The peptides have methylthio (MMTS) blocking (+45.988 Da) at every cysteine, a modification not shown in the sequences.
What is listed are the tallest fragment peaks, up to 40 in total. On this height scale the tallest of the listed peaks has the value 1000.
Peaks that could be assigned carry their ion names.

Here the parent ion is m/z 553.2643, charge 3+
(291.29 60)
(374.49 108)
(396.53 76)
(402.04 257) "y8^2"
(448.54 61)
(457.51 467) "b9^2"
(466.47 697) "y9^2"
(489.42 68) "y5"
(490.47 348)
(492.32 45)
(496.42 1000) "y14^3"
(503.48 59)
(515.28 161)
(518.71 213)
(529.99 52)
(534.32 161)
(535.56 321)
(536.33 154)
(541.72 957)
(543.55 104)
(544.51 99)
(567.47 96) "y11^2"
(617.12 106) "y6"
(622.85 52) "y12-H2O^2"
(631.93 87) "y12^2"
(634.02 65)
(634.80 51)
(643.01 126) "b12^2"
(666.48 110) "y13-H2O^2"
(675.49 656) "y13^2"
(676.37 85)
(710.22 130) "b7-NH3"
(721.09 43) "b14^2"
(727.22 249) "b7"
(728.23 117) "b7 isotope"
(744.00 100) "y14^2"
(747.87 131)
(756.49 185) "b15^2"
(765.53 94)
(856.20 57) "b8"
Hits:
  NGHSESDEGKKN(deam)GVAK (0.95)
Mods: deamidation on N12; Molecular formula: C66H108N22O28; Error: +0.4 ppm; Bond coverage: 12 of 15; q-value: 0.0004; Organism: Bemisia tabaci; Measured neutral mass: 1656.771 Da; Residues the ladder does not order: N1-G2, S6-D7, G13-V14

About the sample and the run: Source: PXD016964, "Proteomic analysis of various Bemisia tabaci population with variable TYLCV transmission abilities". The sample comes from Bemisia tabaci. Experimental condition: material: whole adult insects; medium: cotton seedlings. Protease for the digest: trypsin. What were the spectra measured on? LTQ Orbitrap Velos. Low-resolution MS/MS; allow 0.5 m/z on fragment masses.